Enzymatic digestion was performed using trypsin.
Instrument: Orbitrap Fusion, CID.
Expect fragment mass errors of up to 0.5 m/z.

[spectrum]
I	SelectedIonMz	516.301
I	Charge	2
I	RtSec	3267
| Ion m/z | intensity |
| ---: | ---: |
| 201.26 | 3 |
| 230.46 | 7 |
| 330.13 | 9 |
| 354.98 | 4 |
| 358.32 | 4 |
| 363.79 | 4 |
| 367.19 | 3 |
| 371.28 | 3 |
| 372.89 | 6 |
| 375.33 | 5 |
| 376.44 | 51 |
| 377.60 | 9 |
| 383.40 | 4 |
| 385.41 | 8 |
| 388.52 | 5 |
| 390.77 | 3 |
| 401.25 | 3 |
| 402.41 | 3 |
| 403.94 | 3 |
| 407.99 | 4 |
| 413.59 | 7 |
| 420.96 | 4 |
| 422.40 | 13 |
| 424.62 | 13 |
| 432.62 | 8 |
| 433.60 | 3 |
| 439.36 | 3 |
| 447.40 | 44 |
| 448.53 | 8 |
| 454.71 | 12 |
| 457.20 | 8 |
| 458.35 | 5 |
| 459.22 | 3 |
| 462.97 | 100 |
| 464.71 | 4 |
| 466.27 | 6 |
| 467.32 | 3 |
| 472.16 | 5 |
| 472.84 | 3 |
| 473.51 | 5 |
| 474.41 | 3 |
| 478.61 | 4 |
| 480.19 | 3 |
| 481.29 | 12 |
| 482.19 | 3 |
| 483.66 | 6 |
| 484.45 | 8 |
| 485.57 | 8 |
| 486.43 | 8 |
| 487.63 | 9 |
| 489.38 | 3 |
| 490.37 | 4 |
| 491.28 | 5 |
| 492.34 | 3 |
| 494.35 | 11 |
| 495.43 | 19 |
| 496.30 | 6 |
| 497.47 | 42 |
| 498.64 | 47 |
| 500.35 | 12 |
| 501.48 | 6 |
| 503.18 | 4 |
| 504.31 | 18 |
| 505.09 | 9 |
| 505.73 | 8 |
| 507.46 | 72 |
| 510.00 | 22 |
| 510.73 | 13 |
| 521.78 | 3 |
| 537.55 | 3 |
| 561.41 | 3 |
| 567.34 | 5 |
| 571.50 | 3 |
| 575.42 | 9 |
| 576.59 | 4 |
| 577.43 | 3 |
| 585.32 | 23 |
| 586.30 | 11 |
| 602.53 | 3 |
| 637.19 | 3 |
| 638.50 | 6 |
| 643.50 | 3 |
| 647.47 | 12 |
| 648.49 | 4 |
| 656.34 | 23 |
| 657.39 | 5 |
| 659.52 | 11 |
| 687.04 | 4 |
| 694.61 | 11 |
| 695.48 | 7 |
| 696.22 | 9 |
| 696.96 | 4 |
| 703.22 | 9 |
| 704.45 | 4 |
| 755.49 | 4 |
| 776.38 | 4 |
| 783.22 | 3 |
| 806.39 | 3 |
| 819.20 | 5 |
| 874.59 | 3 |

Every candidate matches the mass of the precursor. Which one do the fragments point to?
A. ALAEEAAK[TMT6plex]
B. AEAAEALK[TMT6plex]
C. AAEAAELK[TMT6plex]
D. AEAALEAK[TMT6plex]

Final answer: A, ALAEEAAK[TMT6plex]. Matched b and y ions: 9 for A, 5 for B, 3 for C and 6 for D.

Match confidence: 95%
Peak assignments: 358.32 -> y1-H2O; 376.44 -> y1; 377.60 -> y1 M+1; 385.41 -> b4; 447.40 -> y2; 448.53 -> y2 M+1; 500.35 -> y3-H2O; 507.46 -> precursor-H2O++; 567.34 -> b6-H2O; 585.32 -> b6; 586.30 -> b6 M+1; 647.47 -> y4; 648.49 -> y4 M+1; 656.34 -> b7; 657.39 -> b7 M+1